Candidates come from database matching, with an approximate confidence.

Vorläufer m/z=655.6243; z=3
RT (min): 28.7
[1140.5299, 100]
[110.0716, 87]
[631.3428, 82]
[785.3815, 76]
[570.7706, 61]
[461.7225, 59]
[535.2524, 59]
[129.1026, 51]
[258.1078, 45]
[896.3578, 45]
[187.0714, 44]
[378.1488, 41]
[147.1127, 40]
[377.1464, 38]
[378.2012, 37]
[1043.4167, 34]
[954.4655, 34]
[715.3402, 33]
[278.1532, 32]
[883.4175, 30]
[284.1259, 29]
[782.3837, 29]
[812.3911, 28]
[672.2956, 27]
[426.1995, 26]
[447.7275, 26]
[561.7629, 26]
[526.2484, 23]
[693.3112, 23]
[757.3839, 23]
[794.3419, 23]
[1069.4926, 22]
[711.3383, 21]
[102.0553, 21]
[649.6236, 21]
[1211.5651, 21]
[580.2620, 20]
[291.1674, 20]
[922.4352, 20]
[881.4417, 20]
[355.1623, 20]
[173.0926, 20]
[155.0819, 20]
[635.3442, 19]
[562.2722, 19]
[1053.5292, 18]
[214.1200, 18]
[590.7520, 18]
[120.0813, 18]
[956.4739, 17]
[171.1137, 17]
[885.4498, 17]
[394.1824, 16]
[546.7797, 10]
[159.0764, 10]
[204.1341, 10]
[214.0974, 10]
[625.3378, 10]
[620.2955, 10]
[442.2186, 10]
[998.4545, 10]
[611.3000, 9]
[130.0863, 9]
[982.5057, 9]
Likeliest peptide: EREEQIHFSNDSN(+0.98)SSGK (high, 98%)
Chemical formula: C79H121N25O34; Error: +0.1 ppm; Explained intensity: 43%; Cleavages seen: 9 of 16; Precursor neutral mass: 1963.851 Da; Order not fixed by the main ion series: E1-Q5, S9-D11, S12-N13
Ion assignments: 102.0553: a1, 110.0716: imm(H), 120.0813: imm(F), 129.1026: y1-H2O, 130.0863: y1-NH3, 147.1127: y1, 204.1341: y2, 291.1674: y3, 378.2012: y4, 461.7225: b7(2+), 526.2484: b8-H2O(2+), 535.2524: b8(2+), 580.2620: y6, 590.7520: y11(2+), 649.6236: parent-H2O(3+), 672.2956: b5, 693.3112: b11(2+), 757.3839: a6, 785.3815: b6, 794.3419: b13(2+), 896.3578: y9, 922.4352: b7, 1043.4167: y10, 1069.4926: b8

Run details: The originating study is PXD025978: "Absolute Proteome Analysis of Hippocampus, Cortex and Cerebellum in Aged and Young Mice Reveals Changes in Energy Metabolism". The biological source of the sample is Mus musculus. Experimental condition: strain: C57BL/10J; extract: SDS lysate, MED FASP LysC and trypsin digest. Digestion of the proteins employed trypsin. For these measurements the instrument was Q Exactive HF and fragmentation was done by HCD.